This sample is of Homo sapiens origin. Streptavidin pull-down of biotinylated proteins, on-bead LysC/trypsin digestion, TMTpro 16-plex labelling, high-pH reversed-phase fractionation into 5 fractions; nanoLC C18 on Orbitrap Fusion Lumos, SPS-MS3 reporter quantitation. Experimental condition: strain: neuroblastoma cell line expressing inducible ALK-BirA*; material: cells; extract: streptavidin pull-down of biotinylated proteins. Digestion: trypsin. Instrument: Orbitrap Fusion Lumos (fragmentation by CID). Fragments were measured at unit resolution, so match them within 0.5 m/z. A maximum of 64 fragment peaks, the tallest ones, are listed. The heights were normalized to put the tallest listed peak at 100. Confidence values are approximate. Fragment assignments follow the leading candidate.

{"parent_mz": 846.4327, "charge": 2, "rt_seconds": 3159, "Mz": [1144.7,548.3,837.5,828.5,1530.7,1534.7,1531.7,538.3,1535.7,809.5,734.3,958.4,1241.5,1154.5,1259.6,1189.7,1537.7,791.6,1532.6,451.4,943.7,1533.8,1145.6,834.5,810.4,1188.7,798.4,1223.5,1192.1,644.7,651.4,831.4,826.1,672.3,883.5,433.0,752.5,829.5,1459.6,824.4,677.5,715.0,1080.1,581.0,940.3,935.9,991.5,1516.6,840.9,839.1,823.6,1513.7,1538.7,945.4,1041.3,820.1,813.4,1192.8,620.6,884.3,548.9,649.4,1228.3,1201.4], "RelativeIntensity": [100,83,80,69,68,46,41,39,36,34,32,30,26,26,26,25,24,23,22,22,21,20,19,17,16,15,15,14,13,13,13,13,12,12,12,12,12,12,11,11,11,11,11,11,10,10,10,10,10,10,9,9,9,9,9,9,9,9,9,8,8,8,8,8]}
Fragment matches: 451.4 -> y1 | 538.3 -> y2 | 651.4 -> y3 | 752.5 -> y4 | 809.5 -> y5 | 958.4 -> y6 | 1144.7 -> y8 | 1259.6 -> y9 | 548.3 -> b2 | 734.3 -> b4 | 883.5 -> b5 | 940.3 -> b6 | 1041.3 -> b7 | 1154.5 -> b8 | 1241.5 -> b9 | 1223.5 -> b9-H2O | 837.5 -> prec-H2O++ | 810.4 -> y5 iso1 | 884.3 -> b5 iso1 | 1145.6 -> y8 iso1
Peptide call: [TMTpro]-QDGEC[Methylthio]GTLSK[TMTpro] (prob. 0.99)
Mods: a TMTpro tag on the N-terminus, methylthio (MMTS) blocking on C5 and a TMTpro tag on K10; Mass error: -0.4 ppm; Intensity explained: 45%; Cleavages seen: 8 of 9; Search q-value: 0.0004; Organism: Homo sapiens; Measured neutral mass: 1690.851 Da; Order taken from the database: G3-E4